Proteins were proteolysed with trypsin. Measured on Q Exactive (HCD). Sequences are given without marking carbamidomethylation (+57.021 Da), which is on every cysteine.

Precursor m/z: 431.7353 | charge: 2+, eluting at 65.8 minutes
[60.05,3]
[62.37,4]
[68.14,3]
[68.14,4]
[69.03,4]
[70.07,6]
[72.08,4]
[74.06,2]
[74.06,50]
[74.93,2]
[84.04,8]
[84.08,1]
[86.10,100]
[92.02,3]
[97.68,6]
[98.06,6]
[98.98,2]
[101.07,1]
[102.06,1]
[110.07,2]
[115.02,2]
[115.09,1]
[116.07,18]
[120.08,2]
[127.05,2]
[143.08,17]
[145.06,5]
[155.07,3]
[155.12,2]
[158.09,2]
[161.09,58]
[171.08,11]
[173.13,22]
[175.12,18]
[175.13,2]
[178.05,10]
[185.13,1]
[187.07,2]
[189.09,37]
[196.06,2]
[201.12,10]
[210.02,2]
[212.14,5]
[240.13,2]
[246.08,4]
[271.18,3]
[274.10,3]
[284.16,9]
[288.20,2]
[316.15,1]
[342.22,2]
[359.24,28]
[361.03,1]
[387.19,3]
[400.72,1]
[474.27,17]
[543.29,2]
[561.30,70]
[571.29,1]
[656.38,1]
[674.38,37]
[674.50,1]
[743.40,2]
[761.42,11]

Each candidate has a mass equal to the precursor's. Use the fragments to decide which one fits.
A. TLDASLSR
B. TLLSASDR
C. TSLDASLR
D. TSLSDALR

(D)
Match counts for b and y ions: 2 for A, 2 for B, 6 for C and 8 for D.

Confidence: firm, 99%
Peaks accounted for: 60.05 -> imm. S, 74.06 -> a(1), 86.10 -> imm. L/I, 158.09 -> y(1)-NH3, 161.09 -> a(2), 171.08 -> b(2)-H2O, 173.13 -> int(SL-CO), 175.12 -> y(1), 185.13 -> int(AL), 187.07 -> int(DA), 189.09 -> b(2), 201.12 -> int(SL), 271.18 -> y(2)-NH3, 274.10 -> int(SDA), 284.16 -> b(3)-H2O, 288.20 -> y(2), 316.15 -> int(LSD), 342.22 -> y(3)-NH3, 359.24 -> y(3), 387.19 -> int(LSDA), 474.27 -> y(4), 543.29 -> y(5)-H2O, 561.30 -> y(5), 656.38 -> y(6)-H2O, 674.38 -> y(6), 743.40 -> y(7)-H2O, 761.42 -> y(7)